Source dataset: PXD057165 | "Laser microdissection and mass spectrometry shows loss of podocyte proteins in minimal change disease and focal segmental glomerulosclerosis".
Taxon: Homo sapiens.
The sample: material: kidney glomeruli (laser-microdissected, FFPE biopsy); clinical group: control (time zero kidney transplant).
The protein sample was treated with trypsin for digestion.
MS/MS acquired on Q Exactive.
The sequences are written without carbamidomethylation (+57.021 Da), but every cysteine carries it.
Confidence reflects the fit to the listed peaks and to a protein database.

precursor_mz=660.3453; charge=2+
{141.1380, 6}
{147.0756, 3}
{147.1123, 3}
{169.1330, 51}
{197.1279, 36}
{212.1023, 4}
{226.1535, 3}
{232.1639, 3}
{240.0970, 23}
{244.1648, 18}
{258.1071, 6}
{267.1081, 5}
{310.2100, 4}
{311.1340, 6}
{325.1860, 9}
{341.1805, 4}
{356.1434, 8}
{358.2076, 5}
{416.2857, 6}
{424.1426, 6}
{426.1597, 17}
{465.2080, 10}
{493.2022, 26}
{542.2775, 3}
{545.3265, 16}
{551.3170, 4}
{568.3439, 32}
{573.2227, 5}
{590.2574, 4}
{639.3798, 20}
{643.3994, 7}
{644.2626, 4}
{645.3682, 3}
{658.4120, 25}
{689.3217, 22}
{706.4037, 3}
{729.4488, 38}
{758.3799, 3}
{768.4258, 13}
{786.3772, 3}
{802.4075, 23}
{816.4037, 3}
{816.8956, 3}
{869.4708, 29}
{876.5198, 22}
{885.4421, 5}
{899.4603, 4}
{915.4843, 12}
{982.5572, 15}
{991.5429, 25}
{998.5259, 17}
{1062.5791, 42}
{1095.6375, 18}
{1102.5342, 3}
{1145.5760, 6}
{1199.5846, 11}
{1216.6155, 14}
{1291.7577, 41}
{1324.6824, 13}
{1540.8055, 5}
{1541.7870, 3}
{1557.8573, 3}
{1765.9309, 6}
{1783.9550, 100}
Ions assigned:
- 232.1639: y2
- 416.2857: y4
- 545.3265: y5
- 658.4120: y6
- 729.4488: y7
- 876.5198: y8
- 991.5429: y9
- 1062.5791: y10
- 258.1071: b2
- 240.0970: b2-H2O
- 311.1340: b3-H2O
- 426.1597: b4-H2O
- 573.2227: b5-H2O
- 644.2626: b6-H2O
Shortlist:
1) EQADFALEALAK[Methyl] [40%]